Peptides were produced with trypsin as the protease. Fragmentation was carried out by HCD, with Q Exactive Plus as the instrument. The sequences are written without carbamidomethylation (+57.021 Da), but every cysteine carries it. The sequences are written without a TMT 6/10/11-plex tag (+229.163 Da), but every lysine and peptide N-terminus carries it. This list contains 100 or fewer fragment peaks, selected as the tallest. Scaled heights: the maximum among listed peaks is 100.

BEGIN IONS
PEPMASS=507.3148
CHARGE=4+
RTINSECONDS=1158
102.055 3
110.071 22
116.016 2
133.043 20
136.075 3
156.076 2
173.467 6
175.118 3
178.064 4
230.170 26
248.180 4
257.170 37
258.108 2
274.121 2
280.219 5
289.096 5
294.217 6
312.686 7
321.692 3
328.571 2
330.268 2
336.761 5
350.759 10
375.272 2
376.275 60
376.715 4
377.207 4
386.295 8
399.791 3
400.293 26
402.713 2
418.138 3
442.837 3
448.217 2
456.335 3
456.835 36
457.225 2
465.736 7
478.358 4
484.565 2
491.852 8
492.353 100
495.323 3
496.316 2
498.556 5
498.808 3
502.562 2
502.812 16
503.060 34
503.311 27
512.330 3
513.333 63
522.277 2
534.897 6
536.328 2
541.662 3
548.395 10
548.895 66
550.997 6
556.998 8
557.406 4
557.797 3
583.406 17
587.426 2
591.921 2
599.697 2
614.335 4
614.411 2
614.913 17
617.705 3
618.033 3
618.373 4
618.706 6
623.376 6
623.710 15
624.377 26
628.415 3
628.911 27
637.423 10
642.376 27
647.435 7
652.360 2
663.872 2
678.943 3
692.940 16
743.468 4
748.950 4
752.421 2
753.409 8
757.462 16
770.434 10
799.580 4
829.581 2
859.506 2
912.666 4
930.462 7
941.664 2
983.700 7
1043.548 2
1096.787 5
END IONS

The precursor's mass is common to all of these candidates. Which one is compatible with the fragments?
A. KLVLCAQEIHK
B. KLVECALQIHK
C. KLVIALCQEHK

Option C.

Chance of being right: 99%
Assignments: E immonium (102.055); H immonium (110.071); C(cam) immonium (133.043); whole tag (230.170); y2^2+ (257.170); int QE (258.108); int LC (274.121); int CQ (289.096); b1^2+ (294.217); y3-18^2+ (312.686); y3^2+ (321.692); b2^2+ (350.759); y1 (376.275); y4-18^2+ (376.715); y4-17^2+ (377.207); b3^2+ (400.293); int CQE (418.138); b4^2+ (456.835); y5-17^2+ (457.225); y5^2+ (465.736); b5^2+ (492.353); y2-18 (495.323); p-18^4+ (502.812); p-17^4+ (503.060); p-17^4+ iso1 (503.311); y2 (513.333); y6^2+ (522.277); b6^2+ (548.895); b10^3+ (550.997); y7^2+ (557.797); b1 (587.426); y8^2+ (614.335); b7^2+ (628.911); y3 (642.376); y9^2+ (663.872); b8^2+ (692.940); b9-17^2+ (748.950); y4-18 (752.421); y4-17 (753.409); b9^2+ (757.462); y4 (770.434); b3 (799.580); b4 (912.666); y5 (930.462); b5 (983.700); y6 (1043.548); b6 (1096.787)